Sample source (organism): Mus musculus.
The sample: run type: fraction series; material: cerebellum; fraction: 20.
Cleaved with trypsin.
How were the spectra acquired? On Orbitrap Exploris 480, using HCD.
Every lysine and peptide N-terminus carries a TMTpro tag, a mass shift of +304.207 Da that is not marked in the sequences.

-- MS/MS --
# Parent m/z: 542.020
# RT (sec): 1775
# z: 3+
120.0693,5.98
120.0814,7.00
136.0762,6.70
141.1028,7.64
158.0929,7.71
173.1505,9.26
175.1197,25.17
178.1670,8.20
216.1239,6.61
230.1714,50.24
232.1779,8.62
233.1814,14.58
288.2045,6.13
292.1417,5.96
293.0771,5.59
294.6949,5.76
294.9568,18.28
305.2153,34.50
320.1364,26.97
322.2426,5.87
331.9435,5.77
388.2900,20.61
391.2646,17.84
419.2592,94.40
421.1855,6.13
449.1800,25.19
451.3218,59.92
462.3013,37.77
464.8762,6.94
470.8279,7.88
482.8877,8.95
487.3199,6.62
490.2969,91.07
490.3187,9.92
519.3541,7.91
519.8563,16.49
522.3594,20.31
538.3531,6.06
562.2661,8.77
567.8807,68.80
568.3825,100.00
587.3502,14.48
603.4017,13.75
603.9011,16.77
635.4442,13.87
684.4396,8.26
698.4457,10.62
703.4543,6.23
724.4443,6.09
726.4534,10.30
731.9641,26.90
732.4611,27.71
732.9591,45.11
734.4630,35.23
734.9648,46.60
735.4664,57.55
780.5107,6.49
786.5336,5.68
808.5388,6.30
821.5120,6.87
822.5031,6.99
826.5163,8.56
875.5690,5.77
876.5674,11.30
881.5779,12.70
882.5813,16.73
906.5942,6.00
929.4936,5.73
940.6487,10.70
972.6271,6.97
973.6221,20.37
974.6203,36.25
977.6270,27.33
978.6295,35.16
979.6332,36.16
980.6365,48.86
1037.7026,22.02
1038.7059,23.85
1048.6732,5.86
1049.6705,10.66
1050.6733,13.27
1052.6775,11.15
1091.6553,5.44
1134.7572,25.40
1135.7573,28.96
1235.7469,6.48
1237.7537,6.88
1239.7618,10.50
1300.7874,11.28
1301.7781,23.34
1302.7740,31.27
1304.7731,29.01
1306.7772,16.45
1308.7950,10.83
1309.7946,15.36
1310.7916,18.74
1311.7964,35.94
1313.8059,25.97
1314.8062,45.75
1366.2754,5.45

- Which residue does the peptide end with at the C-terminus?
  K (lysine).

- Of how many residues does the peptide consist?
  7 residues.

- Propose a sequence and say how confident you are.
  1. NAPPGKK 95%

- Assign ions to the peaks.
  {"cleaved tag": 305.2153, "a(1)": 391.2646, "b(1)": 419.2592, "y(1)": 451.3218, "a(2)": 462.3013, "y(3)²⁺": 470.8279, "b(2)": 490.2969, "y(4)²⁺": 519.3541, "y(5)²⁺": 567.8807, "b(3)": 587.3502, "y(6)²⁺": 603.4017, "y(6)²⁺ isotope": 603.9011, "int. PPGK": 684.4396, "y(3)": 940.6487, "y(4)": 1037.7026, "y(4) isotope": 1038.7059, "y(5)": 1134.7572, "y(5) isotope": 1135.7573}